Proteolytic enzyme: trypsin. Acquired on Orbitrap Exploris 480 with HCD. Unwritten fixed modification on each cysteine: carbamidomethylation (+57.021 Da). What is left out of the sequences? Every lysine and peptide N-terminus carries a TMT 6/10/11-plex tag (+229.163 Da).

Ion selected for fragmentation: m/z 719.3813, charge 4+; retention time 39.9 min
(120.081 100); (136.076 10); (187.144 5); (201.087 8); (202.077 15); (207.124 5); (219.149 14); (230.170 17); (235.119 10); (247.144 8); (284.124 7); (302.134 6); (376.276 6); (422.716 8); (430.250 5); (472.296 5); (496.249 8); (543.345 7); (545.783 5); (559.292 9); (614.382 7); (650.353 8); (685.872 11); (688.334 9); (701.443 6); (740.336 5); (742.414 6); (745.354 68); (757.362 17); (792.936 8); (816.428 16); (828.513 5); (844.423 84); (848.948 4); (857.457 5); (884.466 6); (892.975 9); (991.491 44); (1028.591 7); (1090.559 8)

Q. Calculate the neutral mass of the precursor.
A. First m/z − 1.00728, then × 4: 2873.496 Da.

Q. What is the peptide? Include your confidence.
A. AEEEGVFVAETLAGQKPHINYN (confidence 99%)

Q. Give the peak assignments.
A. 120.08 -> imm F; 136.08 -> imm Y; 201.09 -> internal AE; 207.12 -> internal PH-CO; 219.15 -> internal VF-CO; 230.17 -> tag ion; 235.12 -> internal PH; 247.14 -> internal VF; 284.12 -> internal AET-H2O; 302.13 -> internal AET; 430.25 -> b_2; 543.35 -> internal GQK; 559.29 -> b_3; 614.38 -> internal AGQK; 650.35 -> y_9^2+; 685.87 -> y_10^2+; 688.33 -> b_4; 740.34 -> y_6-NH3; 742.41 -> y_11^2+; 745.35 -> b_5; 757.36 -> y_6; 792.94 -> y_12^2+; 816.43 -> a_6; 844.42 -> b_6; 848.95 -> y_13-NH3^2+; 857.46 -> y_13^2+; 884.47 -> y_14-NH3^2+; 892.98 -> y_14^2+; 991.49 -> b_7; 1090.56 -> b_8

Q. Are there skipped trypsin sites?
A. None were missed.

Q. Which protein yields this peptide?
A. Dihydrolipoyl dehydrogenase (AOB46_13485, A0A0N0IVS8, Chryseobacterium indologenes), residues 324 to 345 (shared; other genes: 2).